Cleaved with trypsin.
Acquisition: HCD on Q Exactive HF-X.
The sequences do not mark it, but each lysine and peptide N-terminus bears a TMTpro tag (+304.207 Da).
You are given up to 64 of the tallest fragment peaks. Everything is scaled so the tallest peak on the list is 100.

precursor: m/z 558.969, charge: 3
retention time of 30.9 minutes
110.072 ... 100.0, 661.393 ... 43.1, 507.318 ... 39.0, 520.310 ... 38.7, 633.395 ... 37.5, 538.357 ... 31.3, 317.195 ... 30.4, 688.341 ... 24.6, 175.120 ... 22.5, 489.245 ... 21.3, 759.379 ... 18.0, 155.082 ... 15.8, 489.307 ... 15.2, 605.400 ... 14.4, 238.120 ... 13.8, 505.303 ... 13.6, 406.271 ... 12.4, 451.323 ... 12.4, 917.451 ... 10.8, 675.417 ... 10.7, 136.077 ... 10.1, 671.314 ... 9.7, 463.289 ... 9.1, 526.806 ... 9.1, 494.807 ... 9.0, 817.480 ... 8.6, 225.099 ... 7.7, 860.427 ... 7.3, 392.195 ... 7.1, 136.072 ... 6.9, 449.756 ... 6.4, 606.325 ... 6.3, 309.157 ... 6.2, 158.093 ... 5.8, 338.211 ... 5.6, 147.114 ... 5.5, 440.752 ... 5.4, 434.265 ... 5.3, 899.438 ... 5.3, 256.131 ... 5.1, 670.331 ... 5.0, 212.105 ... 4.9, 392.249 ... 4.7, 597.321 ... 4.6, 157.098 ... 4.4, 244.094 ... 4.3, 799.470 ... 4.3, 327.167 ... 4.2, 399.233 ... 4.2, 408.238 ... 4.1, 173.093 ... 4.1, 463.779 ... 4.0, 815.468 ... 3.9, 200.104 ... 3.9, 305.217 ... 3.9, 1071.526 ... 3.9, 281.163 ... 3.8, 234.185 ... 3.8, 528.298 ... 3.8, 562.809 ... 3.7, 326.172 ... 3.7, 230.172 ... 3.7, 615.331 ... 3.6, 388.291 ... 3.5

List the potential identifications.
1. TTPGPGTAQAGDAAR: 99%

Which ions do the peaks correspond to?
{"b4": 661.393, "b2": 507.318, "a4": 633.395, "y3": 317.195, "y7": 688.341, "y1": 175.120, "y5": 489.245, "y8": 759.379, "b2-H2O": 489.307, "internal TPG-H2O": 238.120, "y10": 917.451, "y7-NH3": 671.314, "y9": 860.427, "internal PGPG": 309.157, "y1-NH3": 158.093, "y10-H2O": 899.438, "internal TPG": 256.131, "y7-H2O": 670.331, "internal GPG": 212.105, "internal AGD": 244.094, "internal PGTA": 327.167, "b6": 815.468, "cleaved tag": 305.217, "y12": 1071.526}

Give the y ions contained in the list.
y1, y3, y5, y7, y8, y9, y10 and y12.

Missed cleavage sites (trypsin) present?
No missed cleavages.

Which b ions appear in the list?
b2, b4 and b6.

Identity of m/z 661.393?
The signal at m/z 661.393 corresponds to b4, namely the first 4 residues (TTPG), charge 1+.